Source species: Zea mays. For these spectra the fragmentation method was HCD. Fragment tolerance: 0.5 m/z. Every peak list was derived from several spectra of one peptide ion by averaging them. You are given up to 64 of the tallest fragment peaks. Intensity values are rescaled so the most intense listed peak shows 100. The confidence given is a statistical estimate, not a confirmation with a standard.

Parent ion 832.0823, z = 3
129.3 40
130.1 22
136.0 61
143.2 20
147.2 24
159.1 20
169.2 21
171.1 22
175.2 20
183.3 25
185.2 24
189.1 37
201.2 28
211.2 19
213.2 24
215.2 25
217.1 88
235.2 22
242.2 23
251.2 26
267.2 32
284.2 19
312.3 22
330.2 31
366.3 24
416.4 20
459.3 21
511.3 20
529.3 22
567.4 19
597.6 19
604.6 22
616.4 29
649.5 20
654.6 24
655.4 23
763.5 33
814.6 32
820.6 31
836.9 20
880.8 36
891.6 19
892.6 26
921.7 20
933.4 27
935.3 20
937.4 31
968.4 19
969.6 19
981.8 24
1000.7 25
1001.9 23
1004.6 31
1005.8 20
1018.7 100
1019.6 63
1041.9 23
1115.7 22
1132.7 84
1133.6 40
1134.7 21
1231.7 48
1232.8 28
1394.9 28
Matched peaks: 147.2 = y1; 416.4 = y3; 616.4 = y5; 763.5 = y6; 820.6 = y7; 921.7 = y8; 1018.7 = y9; 1132.7 = y10; 1231.7 = y11; 1394.9 = y12; 836.9 = y14(2+); 880.8 = y15(2+); 937.4 = y16(2+); 217.1 = b2; 330.2 = b3; 459.3 = b4; 969.6 = b8; 312.3 = b3-H2O; 189.1 = a2; 136.0 = immonium Y; 1019.6 = y9+i; 1133.6 = y10+i; 1232.8 = y11+i
Top candidate: SELEYLSFMYVNPTGFAELRK
Estimated probability: 0.99
Not ruled out: n/a
Mods: none; Molecular formula: C115H172N26O34S; Theoretical neutral mass: 2493.2250 Da; Order not shown by the fragments: S1-E2, A17-E18, L19-R20